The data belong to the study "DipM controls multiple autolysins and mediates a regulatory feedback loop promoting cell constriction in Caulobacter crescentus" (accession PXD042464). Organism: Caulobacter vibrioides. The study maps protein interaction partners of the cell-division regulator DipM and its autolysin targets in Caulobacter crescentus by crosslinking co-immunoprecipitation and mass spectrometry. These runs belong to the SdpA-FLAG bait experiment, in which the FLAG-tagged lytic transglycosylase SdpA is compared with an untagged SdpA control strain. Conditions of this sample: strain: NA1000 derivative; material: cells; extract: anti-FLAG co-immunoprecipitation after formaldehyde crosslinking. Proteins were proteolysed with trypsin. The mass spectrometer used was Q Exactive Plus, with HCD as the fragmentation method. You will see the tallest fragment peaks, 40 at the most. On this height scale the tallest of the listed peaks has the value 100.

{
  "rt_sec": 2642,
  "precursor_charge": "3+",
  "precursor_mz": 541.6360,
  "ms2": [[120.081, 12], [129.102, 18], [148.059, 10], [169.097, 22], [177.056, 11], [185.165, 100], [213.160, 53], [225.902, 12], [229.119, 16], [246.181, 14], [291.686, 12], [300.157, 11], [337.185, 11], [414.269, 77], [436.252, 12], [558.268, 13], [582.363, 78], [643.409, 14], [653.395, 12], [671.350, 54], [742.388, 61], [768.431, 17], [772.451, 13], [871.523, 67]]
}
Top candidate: GHYSLLAIDAPAPAVK
Posterior probability: 99%
Could also be: -
Molecular formula: C75H119N19O21
Theoretical neutral mass: 1621.8828 Da
Precursor mass error: +2.1 ppm
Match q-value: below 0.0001
Protein's organism: Caulobacter vibrioides
Neutral mass: 1621.886 Da
Order not shown by the fragments: G1-L5, P11-A12, P13-A14, V15-K16
Peak assignments:
| m/z | ion |
|---|---|
| 246.181 | y2 |
| 414.269 | y4 |
| 582.363 | y6 |
| 291.686 | y6 2+ |
| 653.395 | y7 |
| 768.431 | y8 |
| 558.268 | b5 |
| 671.350 | b6 |
| 742.388 | b7 |
| 129.102 | y1-H2O |
| 169.097 | internal-AP |
| 229.119 | internal-ID |
| 300.157 | internal-AID |
| 337.185 | internal-APAP |